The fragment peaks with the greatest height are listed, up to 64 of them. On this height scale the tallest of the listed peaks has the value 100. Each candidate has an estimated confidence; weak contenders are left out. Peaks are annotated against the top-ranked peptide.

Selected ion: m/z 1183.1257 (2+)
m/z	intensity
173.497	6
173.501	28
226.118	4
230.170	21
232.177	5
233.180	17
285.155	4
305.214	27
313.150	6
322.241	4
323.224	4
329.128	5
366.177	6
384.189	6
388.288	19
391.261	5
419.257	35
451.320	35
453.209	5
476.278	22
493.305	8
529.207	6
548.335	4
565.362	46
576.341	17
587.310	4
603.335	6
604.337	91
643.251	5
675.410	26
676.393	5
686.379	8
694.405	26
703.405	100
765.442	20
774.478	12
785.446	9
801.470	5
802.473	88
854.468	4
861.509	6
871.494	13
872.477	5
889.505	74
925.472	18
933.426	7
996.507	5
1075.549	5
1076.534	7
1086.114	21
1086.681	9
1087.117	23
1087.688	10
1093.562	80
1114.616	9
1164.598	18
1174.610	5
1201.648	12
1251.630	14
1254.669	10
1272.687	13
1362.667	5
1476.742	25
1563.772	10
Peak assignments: b4 (703.405); b3 (604.337); b5 (802.473); y7 (1093.562); b6 (889.505); y2 (565.362); y1 (451.320); b1 (419.257); whole tag (305.214); a4 (675.410); y3 (694.405); y11 (1476.742); b2 (476.278); y4 (765.442); y8 (1164.598); y5 (925.472); a3 (576.341); y9 (1251.630); b10 (1272.687); b6-H2O (871.494); b9 (1201.648); a5 (774.478); b10-H2O (1254.669); y12 (1563.772); b5-NH3 (785.446); b8 (1114.616); b4-NH3 (686.379); y7-NH3 (1076.534); a6 (861.509); int(PQSA) (384.189); int(PAC[+57.0215]AE) (529.207); int(SPQ) (313.150); int(PAC[+57.0215]AEN) (643.251); parent-NH3++ (1174.610); b6-NH3 (872.477); y6 (996.507); int(PAC[+57.0215]) (329.128); a1 (391.261); y3-H2O (676.393); y7-H2O (1075.549); y10-NH3 (1362.667); int(GQV) (285.155); y2-NH3 (548.335); int(PQ) (226.118); b3-NH3 (587.310)
Best candidate: [+304.2071]-NGQVVSPQSAPAC[+57.0215]AENK[+304.2071]
P(correct): 99%
Close rivals: none
Modifications: a TMTpro tag on the N-terminus, carbamidomethylation on C13 and a TMTpro tag on K17
Molecular formula: C87[13C]14H167N25[15N]4O33S
Theoretical neutral mass: 2364.2353 Da
Mass error: +0.7 ppm
Matched intensity: 82%
Bond coverage: 15 of 16
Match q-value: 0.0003
Protein: Sodium-driven chloride bicarbonate exchanger (Slc4a10, Q80ZA5)
Residues: 255-271
Residues whose order the peaks leave open: P7-Q8

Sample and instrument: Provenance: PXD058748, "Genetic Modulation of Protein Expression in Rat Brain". Species of origin: Rattus norvegicus. Recorded for this sample: material: whole brain. Proteins were digested with trypsin. Recorded with HCD fragmentation (instrument: Orbitrap Fusion).